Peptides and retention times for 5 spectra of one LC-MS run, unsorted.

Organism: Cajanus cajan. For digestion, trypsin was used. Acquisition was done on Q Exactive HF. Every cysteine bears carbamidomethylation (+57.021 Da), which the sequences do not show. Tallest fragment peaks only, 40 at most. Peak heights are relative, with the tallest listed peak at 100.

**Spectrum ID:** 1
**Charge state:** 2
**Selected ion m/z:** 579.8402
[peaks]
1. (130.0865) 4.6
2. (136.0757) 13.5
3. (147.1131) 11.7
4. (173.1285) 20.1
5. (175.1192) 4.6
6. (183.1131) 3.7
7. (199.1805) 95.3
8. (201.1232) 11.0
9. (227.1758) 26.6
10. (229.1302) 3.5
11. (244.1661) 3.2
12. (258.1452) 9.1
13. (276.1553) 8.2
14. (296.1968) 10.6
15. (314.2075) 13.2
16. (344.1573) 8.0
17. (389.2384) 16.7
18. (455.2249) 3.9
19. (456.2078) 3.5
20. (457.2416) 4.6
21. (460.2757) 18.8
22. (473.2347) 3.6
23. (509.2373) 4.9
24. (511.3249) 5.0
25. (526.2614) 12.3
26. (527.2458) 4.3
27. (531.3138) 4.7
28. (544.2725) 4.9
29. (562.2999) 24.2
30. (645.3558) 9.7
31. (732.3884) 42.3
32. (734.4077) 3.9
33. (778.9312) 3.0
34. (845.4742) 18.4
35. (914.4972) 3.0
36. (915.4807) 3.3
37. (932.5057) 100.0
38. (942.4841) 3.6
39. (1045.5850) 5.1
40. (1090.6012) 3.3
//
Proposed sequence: LISLSNAALEK - very high, 99%
Annotation: 932.5057 = y9, 199.1805 = a2, 732.3884 = y7, 227.1758 = b2, 173.1285 = IS-CO internal, 460.2757 = y4, 845.4742 = y8, 389.2384 = y3, 314.2075 = b3, 147.1131 = y1, 201.1232 = IS internal, 296.1968 = b3-H2O, 645.3558 = y6, 258.1452 = y2-H2O, 276.1553 = y2, 344.1573 = SNAA internal, 1045.5850 = y10, 531.3138 = y5, 130.0865 = y1-NH3, 183.1131 = IS-H2O internal, 915.4807 = y9-NH3, 914.4972 = y9-H2O
tR = 66.2 min

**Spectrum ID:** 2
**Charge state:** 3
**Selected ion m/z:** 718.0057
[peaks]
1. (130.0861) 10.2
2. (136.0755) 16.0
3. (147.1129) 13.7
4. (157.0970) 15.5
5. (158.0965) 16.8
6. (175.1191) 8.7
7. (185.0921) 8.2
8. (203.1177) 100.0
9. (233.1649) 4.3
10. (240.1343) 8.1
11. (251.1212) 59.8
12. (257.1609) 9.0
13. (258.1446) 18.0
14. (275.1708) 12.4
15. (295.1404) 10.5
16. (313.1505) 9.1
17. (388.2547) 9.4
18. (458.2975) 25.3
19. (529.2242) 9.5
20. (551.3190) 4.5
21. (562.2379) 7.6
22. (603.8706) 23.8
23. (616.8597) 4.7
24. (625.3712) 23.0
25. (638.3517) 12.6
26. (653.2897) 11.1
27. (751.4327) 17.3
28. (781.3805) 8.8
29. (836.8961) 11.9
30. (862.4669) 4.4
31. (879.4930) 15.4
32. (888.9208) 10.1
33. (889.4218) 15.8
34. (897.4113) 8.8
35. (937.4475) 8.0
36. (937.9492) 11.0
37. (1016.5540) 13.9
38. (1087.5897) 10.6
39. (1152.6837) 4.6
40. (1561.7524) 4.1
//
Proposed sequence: FMPSQTDEEAHQLSYLQK - very high, 99%
Annotation: 251.1212 = a2, 258.1446 = y2-NH3, 751.4327 = y6, 136.0755 = Imm-Y, 889.4218 = y15 2+ 13C, 157.0970 = PS-CO internal, 879.4930 = y7, 1016.5540 = y8, 147.1129 = y1, 638.3517 = y5, 275.1708 = y2, 836.8961 = y14-NH3 2+, 937.9492 = y16 2+ 13C, 1087.5897 = y9, 295.1404 = PSQ-H2O internal, 130.0861 = y1-NH3, 888.9208 = y15 2+, 529.2242 = PSQTD internal, 388.2547 = y3, 313.1505 = PSQ internal, 257.1609 = y2-H2O, 781.3805 = y13 2+, 185.0921 = PS internal, 937.4475 = y16 2+, 551.3190 = y4, 862.4669 = y7-NH3, 1561.7524 = y13
tR = 62.3 min

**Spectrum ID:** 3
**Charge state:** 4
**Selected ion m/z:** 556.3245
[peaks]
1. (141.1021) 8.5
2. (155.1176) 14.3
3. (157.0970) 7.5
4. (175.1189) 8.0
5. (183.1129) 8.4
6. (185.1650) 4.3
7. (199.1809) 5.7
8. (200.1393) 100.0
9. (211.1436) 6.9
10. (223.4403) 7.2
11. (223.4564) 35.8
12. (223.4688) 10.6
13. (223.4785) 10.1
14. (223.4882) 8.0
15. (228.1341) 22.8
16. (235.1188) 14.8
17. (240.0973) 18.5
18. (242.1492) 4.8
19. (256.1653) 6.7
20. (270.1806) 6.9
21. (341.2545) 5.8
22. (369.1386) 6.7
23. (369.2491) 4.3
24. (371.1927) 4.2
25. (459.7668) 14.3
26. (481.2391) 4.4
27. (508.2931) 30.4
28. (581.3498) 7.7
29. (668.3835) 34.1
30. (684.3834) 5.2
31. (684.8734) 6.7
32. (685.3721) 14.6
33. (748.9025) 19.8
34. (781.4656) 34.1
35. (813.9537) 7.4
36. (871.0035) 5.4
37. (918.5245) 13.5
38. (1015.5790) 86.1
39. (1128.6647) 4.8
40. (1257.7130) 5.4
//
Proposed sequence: NIVGVILQQELPHLSHLGVR - very high, 99%
Annotation: 200.1393 = a2, 1015.5790 = y9, 668.3835 = y6, 781.4656 = y7, 508.2931 = y9 2+, 228.1341 = b2, 748.9025 = y13-NH3 2+, 235.1188 = PH internal, 459.7668 = y8 2+, 918.5245 = y8, 223.4688 = y6 3+, 175.1189 = y1, 581.3498 = y5, 157.0970 = VG internal, 813.9537 = y14 2+, 270.1806 = IVG internal, 211.1436 = LP internal, 256.1653 = VGV internal, 684.8734 = y12-NH3 2+, 1257.7130 = y11, 684.3834 = y12-H2O 2+, 242.1492 = LQ internal, 1128.6647 = y10, 369.2491 = IVGV internal, 371.1927 = QEL internal
tR = 106.8 min

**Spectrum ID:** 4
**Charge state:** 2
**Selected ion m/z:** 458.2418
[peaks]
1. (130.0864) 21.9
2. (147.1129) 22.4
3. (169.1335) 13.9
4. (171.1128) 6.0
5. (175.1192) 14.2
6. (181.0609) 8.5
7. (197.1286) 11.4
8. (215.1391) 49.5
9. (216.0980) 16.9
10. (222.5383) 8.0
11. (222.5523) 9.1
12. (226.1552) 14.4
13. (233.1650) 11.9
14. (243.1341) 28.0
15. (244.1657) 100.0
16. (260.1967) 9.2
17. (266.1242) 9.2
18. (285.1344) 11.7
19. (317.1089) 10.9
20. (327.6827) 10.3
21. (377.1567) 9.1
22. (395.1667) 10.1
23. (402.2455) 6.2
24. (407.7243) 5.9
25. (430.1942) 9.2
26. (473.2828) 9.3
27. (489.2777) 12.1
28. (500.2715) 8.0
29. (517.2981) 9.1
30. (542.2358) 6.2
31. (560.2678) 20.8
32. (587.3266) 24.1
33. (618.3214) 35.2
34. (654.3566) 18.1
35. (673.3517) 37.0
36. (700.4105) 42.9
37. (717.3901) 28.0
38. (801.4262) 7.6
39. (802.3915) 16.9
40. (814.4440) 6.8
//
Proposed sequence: IEISNDPK - very high, 99%
Annotation: 244.1657 = y2, 215.1391 = a2, 673.3517 = y6, 243.1341 = b2, 147.1129 = y1, 130.0864 = y1-NH3, 560.2678 = y5, 802.3915 = y7, 226.1552 = y2-H2O, 317.1089 = SND internal, 430.1942 = ISND internal
tR = 31.2 min

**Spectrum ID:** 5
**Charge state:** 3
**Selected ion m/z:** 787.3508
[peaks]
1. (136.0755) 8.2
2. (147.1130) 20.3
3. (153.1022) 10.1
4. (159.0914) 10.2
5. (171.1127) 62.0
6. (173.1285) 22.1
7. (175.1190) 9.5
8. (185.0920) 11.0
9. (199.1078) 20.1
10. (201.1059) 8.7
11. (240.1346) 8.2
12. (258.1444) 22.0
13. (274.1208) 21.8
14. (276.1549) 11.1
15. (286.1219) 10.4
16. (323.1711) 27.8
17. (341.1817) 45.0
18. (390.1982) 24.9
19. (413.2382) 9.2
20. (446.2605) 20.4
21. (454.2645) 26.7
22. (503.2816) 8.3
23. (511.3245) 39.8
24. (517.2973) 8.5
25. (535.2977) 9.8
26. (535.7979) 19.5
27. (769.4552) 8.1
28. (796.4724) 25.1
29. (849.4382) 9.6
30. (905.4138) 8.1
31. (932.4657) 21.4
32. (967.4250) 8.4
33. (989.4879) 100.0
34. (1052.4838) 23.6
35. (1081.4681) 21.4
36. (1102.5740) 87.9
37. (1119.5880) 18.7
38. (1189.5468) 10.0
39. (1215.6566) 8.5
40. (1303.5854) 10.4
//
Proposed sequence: TPPMGWNSWNHFNCQINEK - very high, 99%
Annotation: 171.1127 = a2, 390.1982 = y3, 1052.4838 = y8, 258.1444 = y2-H2O, 1081.4681 = y17 2+, 147.1130 = y1, 199.1078 = b2, 276.1549 = y2, 286.1219 = PMG internal, 1303.5854 = y10, 159.0914 = Imm-W, 1189.5468 = y9, 967.4250 = y15 2+, 503.2816 = y4, 905.4138 = y7
Looks chimeric with: GVTTIIGGGDSVAAVEK (2+, m/z 787.43): 446.2605 = y4, 517.2973 = y5, 932.4657 = y10, 989.4879 = y11, 1102.5740 = y12, 1215.6566 = y13
tR = 75.8 min